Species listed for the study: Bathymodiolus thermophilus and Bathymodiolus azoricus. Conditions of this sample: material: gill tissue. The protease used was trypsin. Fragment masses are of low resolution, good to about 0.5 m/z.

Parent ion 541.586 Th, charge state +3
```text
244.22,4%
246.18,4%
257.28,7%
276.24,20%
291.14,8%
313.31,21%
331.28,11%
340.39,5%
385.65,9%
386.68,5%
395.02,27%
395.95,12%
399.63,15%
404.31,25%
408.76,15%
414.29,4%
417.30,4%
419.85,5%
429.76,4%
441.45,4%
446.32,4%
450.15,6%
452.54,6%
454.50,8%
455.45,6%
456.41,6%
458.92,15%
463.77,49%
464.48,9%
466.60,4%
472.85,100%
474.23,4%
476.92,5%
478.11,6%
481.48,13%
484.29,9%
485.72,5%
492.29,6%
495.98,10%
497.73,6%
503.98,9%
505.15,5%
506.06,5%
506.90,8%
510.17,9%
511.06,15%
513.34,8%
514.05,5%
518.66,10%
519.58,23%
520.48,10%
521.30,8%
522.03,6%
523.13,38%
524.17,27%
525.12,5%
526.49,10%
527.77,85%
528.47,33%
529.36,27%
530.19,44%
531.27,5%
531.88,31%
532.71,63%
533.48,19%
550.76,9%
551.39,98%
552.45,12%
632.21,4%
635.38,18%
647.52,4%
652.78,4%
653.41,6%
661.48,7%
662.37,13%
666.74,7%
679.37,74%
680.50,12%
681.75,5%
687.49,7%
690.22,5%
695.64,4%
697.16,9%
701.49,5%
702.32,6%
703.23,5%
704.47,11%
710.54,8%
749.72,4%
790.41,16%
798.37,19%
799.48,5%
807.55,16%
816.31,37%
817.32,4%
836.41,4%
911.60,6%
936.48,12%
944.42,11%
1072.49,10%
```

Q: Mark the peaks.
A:
ion	m/z
y5++	276.24
y3	291.14
y7++	404.31
b7++	408.76
b8-H2O++	463.77
b8++	472.85
b9-H2O++	527.77
y5	551.39
y5 isotope	552.45
b6-H2O	635.38
b6	653.41
y6-NH3	662.37
y6	679.37
y6 isotope	680.50
y12++	697.16
b12++	710.54
b7-H2O	798.37
b7-H2O isotope	799.48
y7	807.55
b7	816.31
b7 isotope	817.32
b8	944.42
b9	1072.49

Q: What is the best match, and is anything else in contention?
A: {"ETHVDAYQQPYSGK": "near certain"}

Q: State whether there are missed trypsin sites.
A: None present.

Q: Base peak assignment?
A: The signal at m/z 472.85 corresponds to b8++, namely the first 8 residues (ETHVDAYQ), charge 2+.

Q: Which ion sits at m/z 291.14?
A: The signal at m/z 291.14 is annotated y3: the last 3 residues (SGK), charge 1+.

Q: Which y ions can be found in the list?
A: y3, y5, y6, y7 and y12.